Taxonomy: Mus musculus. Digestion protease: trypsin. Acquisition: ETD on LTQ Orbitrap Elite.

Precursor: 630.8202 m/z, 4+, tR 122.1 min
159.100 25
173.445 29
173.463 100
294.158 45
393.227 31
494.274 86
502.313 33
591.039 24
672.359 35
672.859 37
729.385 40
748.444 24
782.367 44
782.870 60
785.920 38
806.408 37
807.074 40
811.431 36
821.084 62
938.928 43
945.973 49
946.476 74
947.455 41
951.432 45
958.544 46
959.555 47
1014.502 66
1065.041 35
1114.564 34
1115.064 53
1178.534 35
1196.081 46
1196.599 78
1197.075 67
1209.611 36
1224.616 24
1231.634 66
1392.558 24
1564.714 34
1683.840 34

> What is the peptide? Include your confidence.
SDPFC[Carbamidomethyl]VVELNNDRLLTHTVYK
P(correct): 0.99
Also possible: none in contention

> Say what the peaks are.
294.158 z2, 393.227 z3, 494.274 z4, 672.359 z11 2+, 672.859 z11 2+ isotope, 729.385 z12 2+, 782.367 c13 2+, 782.870 c13 2+ isotope, 785.920 z13 2+, 806.408 z20 3+, 945.973 c16 2+, 946.476 c16 2+ isotope, 951.432 c8, 958.544 z8, 959.555 z8+H, 1014.502 c17 2+, 1065.041 c18 2+, 1114.564 c19 2+, 1115.064 c19 2+ isotope, 1178.534 c10, 1196.081 c20 2+

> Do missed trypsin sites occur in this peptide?
Cleavage was missed after R13, for a total of 1.

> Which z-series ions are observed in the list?
z2, z3, z4, z8, z11, z12, z13 and z20.